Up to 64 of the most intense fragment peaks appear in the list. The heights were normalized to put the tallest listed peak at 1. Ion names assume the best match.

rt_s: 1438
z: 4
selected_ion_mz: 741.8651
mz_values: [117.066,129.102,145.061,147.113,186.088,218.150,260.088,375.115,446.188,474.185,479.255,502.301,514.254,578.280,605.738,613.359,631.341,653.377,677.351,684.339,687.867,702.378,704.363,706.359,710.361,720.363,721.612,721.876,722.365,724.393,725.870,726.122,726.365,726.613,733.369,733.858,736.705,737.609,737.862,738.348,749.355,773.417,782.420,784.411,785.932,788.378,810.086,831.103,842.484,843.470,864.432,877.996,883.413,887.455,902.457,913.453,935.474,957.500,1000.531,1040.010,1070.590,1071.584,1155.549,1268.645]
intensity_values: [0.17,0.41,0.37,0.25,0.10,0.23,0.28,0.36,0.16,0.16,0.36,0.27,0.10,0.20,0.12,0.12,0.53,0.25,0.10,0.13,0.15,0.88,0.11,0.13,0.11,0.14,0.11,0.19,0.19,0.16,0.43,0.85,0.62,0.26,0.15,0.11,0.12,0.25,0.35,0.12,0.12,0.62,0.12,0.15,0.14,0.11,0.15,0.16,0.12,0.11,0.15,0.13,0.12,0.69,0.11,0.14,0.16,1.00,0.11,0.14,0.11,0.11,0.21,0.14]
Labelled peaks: 147.113 = y1+ +K | 218.150 = y2+ +A | 502.301 = y5+ +ANV | 631.341 = y6+ +E | 702.378 = y7+ +A | 773.417 = y8+ +A | 887.455 = y9+ +N | 1000.531 = y10+ +L | 1071.584 = y11+ +A | 721.876 = y14++ +NKE | 785.932 = y15++ +K | 877.996 = y17++ +AL | 831.103 = y23+++ | 902.457 = y25+++ +DV | 145.061 = b2+ +SG | 260.088 = b3+ +D | 375.115 = b4+ +D | 474.185 = b5+ +V | 605.738 = b11++ | 883.413 = b25+++ | 129.102 = y1-H2O+ | 117.066 = a2+ | 446.188 = a5+ | 725.870 = precursor-CH4SO++++ | 737.609 = precursor-NH3++++ | 186.088 = internal NA | 726.122 = precursor-CH4SO++++ 13C | 737.862 = precursor-NH3++++ 13C
Ranked matches:
1) SGDDVM[Oxidation]KAM[Oxidation]QDALKNKEALNAAEANVAK, probability 99%
Error: -0.5 ppm | Explained intensity: 56% | Cleavages seen: 17 of 27 | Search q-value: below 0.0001 | Organism: Akkermansia muciniphila | Precursor neutral mass: 2963.431 Da | Order not shown by the fragments: S1-G2, M6-D11, A12-L13, N15-E17, A24-N25

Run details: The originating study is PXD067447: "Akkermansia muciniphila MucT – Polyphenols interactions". Species sampled: Akkermansia muciniphila ATCC BAA-835. Conditions of this sample: strain: MucT (ATCC BAA-835); material: cells; medium: basal medium; treatment: vehicle control; time: 12 h. Proteolysis was carried out with trypsin. Tandem mass spectra were obtained on Orbitrap Exploris 480 by means of HCD fragmentation.